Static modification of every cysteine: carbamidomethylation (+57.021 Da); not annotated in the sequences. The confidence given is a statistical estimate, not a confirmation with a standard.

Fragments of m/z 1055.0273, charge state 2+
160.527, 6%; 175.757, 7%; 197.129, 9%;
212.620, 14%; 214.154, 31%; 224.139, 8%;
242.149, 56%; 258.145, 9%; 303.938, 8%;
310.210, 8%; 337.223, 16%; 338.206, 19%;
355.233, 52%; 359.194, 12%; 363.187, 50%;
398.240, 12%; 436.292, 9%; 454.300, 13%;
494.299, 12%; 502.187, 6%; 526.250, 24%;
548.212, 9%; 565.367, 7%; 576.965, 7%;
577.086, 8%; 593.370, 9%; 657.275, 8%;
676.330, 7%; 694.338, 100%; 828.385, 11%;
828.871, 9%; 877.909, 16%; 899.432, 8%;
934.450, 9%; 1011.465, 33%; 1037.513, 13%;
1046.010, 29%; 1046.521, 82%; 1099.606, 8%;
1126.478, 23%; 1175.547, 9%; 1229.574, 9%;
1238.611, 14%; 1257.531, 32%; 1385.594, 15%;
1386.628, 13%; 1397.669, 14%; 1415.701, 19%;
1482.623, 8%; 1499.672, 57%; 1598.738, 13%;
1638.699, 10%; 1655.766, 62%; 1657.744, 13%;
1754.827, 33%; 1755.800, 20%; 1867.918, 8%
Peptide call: QLIVGVNKMDSTEPAYSEK
Estimated confidence: confident, 99%
Other possibilities: none
Modified residues: none; Formula: C91H149N23O32S; Calculated mass: 2108.0460 Da; Explained intensity: 77%; Cleavages seen: 11 of 18; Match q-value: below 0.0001; Protein: Elongation factor 1-alpha 2 (Eef1a2, P62631); Neutral mass: 2108.040 Da; Order not shown by the fragments: Q1-L2, N7-K8, S11-E13, P14-A15, S17-K19
Ion assignments: 214.154 = a2; 224.139 = b2-H2O; 242.149 = b2; 258.145 = y2-H2O; 337.223 = b3-H2O; 338.206 = b3-NH3; 355.233 = b3; 363.187 = y3; 436.292 = b4-H2O; 454.300 = b4; 494.299 = b5-NH3; 526.250 = y4; 593.370 = b6-NH3; 676.330 = y6-H2O; 694.338 = y6; 828.385 = y15++; 877.909 = y16++; 934.450 = y17++; 1011.465 = y9; 1046.010 = parent-H2O++; 1046.521 = parent-NH3++; 1126.478 = y10; 1257.531 = y11; 1415.701 = b13; 1482.623 = y13-NH3; 1499.672 = y13; 1598.738 = y14; 1638.699 = y15-NH3; 1655.766 = y15; 1754.827 = y16; 1867.918 = y17

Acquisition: Sample species: Mus musculus. Tissue proteins run briefly into an SDS-PAGE gel, single band excised, trypsin digested; label-free shotgun LC-MS/MS on a Q Exactive HF; Mascot search against mouse SwissProt. Enzyme used for proteolysis: trypsin. These are HCD spectra acquired on Q Exactive HF.